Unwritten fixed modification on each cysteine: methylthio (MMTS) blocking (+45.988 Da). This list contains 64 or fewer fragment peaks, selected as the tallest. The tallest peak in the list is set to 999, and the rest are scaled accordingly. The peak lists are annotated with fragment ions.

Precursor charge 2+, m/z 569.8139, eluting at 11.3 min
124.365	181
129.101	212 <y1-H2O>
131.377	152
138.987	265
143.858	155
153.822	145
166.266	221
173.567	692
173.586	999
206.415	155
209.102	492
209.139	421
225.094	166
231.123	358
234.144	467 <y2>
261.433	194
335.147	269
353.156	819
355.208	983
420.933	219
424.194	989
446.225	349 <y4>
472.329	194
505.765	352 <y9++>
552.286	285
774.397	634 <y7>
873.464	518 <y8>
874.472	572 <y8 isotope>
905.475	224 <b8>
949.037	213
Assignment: KHVTLNPDSK
How sure: very strong
Modifications: none; Chemical formula: C49H83N15O16; Theoretical neutral mass: 1137.6142 Da; Share of listed intensity explained: 28%; Backbone bonds with an ion: 5 of 9; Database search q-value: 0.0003

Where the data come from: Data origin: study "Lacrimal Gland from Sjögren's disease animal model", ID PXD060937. Organism(s): Mus musculus. Conditions of this sample: material: lacrimal gland; strain: NOR/LtJ (NOD-derived); health: Sjögren's disease model (dry eye); time: 38 weeks of age; extract: urea lysate, S-Trap tryptic digest. The proteins had been digested by trypsin. Fragmentation by HCD; spectra measured on Orbitrap Fusion ETD.